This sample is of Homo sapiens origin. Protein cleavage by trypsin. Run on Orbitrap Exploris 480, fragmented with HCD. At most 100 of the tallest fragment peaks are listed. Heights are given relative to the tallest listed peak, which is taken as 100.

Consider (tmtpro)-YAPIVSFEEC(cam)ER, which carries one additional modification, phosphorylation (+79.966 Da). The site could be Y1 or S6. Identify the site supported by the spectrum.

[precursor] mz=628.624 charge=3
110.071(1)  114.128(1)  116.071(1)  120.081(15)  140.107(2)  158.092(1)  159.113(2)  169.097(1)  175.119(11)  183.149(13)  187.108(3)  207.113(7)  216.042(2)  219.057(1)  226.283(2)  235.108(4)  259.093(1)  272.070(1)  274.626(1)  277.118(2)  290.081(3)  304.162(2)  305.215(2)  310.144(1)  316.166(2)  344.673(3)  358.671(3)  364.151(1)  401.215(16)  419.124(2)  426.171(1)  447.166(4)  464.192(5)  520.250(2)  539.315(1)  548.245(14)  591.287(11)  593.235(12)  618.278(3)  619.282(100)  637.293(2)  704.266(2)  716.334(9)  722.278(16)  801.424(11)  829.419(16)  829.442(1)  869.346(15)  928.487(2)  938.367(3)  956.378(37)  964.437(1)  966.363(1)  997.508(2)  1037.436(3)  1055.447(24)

The modification must be on Y1, not on S6, to fit b2 at 619.282, y7 at 956.378 and y8 at 1055.447. Site assignment: Y1 ((tmtpro)-Y(ph)APIVSFEEC(cam)ER).

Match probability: 99%
Annotation: b2 (619.282) | y7 (956.378) | y8 (1055.447) | b4 (829.419) | y5 (722.278) | immonium F (120.081) | y6 (869.346) | b1 (548.245) | y4 (593.235) | y1 (175.119) | a4 (801.424) | a2 (591.287) | b3 (716.334) | internal SF-CO (207.113) | y3 (464.192) | y3-NH3 (447.166) | internal SF (235.108) | internal EC(cam) (290.081) | y7-H2O (938.367) | internal VS (187.108) | y8-H2O (1037.436) | a1 (520.250) | b6-H2O (997.508) | internal FE (277.118) | b5 (928.487) | internal VS-CO (159.113) | immonium Y(ph) (216.042) | y2 (304.162) | internal EEC(cam) (419.124) | intact tag (305.215) | y5-H2O (704.266) | y1-NH3 (158.092) | internal SFE (364.151) | y6-H2O^2+ (426.171) | internal EE (259.093) | internal EC(cam)-H2O (272.070) | internal AP (169.097)